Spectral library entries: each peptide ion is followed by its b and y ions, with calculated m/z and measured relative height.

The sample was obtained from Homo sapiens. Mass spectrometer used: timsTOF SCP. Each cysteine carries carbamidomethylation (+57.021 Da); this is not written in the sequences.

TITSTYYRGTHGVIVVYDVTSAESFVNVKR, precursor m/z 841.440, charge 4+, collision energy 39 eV
ion at 258.666, 100 = y4 2+
ion at 381.735, 69 = y6 2+
ion at 402.282, 77 = y3
ion at 425.251, 84 = y7 2+
ion at 504.266, 67 = b5
ion at 516.325, 62 = y4
ion at 525.291, 71 = y9 2+
ion at 568.807, 83 = y10 2+
ion at 572.785, 70 = b10 2+
ion at 615.394, 52 = y5
ion at 619.330, 69 = y11 2+
ion at 641.315, 81 = b11 2+
ion at 669.826, 97 = b12 2+
ion at 719.360, 81 = b13 2+
ion at 726.378, 86 = y13 2+
ion at 762.462, 58 = y6
ion at 775.902, 96 = b14 2+
ion at 807.910, 79 = y14 2+
ion at 825.436, 42 = b15 2+
ion at 849.494, 71 = y7
ion at 857.444, 63 = y15 2+
ion at 874.970, 52 = b16 2+
ion at 956.502, 77 = b17 2+
ion at 963.520, 52 = y17 2+
ion at 978.537, 46 = y8
ion at 1014.015, 98 = b18 2+
ion at 1136.606, 76 = y10
ion at 1237.654, 43 = y11

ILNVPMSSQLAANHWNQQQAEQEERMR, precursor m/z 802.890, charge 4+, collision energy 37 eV
ion at 227.175, 100 = b2
ion at 296.155, 45 = y4 2+
ion at 306.159, 66 = y2
ion at 341.218, 96 = b3
ion at 424.706, 58 = y6 2+
ion at 440.287, 61 = b4
ion at 462.261, 32 = y3
ion at 489.227, 22 = y7 2+
ion at 537.340, 26 = b5
ion at 652.804, 12 = y10 2+
ion at 716.833, 41 = y11 2+
ion at 738.885, 45 = b14 2+
ion at 773.855, 25 = y12 2+
ion at 848.404, 41 = y6
ion at 866.895, 37 = y13 2+
ion at 935.424, 15 = y14 2+
ion at 992.446, 5 = y15 2+
ion at 1027.964, 23 = y16 2+
ion at 1063.483, 15 = y17 2+
ion at 1120.025, 39 = y18 2+

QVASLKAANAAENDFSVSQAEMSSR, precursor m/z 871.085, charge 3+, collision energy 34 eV
ion at 228.134, 39 = b2
ion at 299.171, 47 = b3
ion at 349.183, 35 = y3
ion at 448.201, 90 = y8 2+
ion at 477.772, 32 = b10 2+
ion at 480.223, 58 = y4
ion at 497.735, 51 = y9 2+
ion at 499.287, 38 = b5
ion at 513.291, 63 = b11 2+
ion at 541.251, 46 = y10 2+
ion at 577.812, 55 = b12 2+
ion at 609.266, 73 = y5
ion at 614.785, 29 = y11 2+
ion at 627.382, 30 = b6
ion at 634.833, 46 = b13 2+
ion at 680.303, 100 = y6
ion at 692.347, 46 = b14 2+
ion at 698.420, 49 = b7
ion at 765.881, 50 = b15 2+
ion at 769.457, 38 = b8
ion at 793.841, 69 = y14 2+
ion at 808.362, 32 = y7
ion at 809.397, 27 = b16 2+
ion at 858.931, 26 = b17 2+
ion at 895.394, 53 = y8
ion at 902.447, 35 = b18 2+
ion at 954.537, 29 = b10
ion at 966.477, 15 = b19 2+
ion at 994.462, 7 = y9
ion at 1025.574, 17 = b11
ion at 1066.516, 16 = b21 2+
ion at 1081.494, 26 = y10
ion at 1154.616, 28 = b12
ion at 1228.563, 17 = y11